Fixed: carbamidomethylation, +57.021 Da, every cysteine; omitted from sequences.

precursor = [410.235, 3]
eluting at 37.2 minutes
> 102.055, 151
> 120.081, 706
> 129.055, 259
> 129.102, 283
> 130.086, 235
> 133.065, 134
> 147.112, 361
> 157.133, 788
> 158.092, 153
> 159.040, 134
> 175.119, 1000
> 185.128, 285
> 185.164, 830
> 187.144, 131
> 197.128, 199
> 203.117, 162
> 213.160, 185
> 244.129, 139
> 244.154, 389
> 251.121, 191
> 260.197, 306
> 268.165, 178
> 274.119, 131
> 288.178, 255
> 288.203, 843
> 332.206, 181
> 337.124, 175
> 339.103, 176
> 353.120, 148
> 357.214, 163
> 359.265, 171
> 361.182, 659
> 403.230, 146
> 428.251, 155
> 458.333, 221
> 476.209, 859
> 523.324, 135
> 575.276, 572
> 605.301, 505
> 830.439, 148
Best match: AILTAAIVDADR
Probability: 0.99
Could also be: nothing close
Formula: C53H93N15O18 | Bond coverage: 6 of 11 | Protein: Serine/threonine-protein kinase MRCK beta (CDC42BPB, Q9Y5S2) | Protein positions: 1242-1253 | Species: Homo sapiens | Neutral mass: 1227.683 Da | Stretches of unproven order: A1-I2, L3-T4, A5-I7, A10-D11
Fragment ions: 157.133 a_2, 158.092 y_1-NH3, 175.119 y_1, 185.128 b_2, 244.129 TAA internal, 357.214 LTAA internal, 361.182 y_3, 476.209 y_4, 523.324 b_6-H2O, 575.276 y_5, 830.439 y_8

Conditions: The sample was obtained from Homo sapiens. Conditions of this sample: run type: fraction series; strain: MHCC97H; material: cells; health: hepatocellular carcinoma; method: Q Exactive, data-dependent LC-MS/MS. The method of fragmentation was HCD.